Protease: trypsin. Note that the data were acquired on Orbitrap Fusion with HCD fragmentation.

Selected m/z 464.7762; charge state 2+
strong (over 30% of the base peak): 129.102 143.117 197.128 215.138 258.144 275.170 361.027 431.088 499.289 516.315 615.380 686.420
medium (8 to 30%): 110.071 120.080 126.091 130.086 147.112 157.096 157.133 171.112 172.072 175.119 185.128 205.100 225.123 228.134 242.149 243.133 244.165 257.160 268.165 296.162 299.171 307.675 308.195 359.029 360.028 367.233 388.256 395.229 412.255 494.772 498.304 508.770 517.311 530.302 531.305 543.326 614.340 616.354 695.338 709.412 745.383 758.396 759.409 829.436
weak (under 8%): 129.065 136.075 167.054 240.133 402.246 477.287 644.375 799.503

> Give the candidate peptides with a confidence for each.
ELAVQIQK
Probability correct: 0.99

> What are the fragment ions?
129.102 is y1-H2O, 130.086 is y1-NH3, 147.112 is y1, 215.138 is a2, 225.123 is b2-H2O, 243.133 is b2, 257.160 is y2-H2O, 258.144 is y2-NH3, 275.170 is y2, 296.162 is b3-H2O, 299.171 is internal AVQ, 308.195 is y5^2, 388.256 is y3, 395.229 is b4-H2O, 412.255 is internal LAVQ, 498.304 is y4-H2O, 499.289 is y4-NH3, 516.315 is y4, 615.380 is y5, 686.420 is y6, 799.503 is y7

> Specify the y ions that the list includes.
y1, y2, y3, y4, y5, y6 and y7.

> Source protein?
Eukaryotic initiation factor 4A-III (EIF4A3, P38919), residues 117 to 124.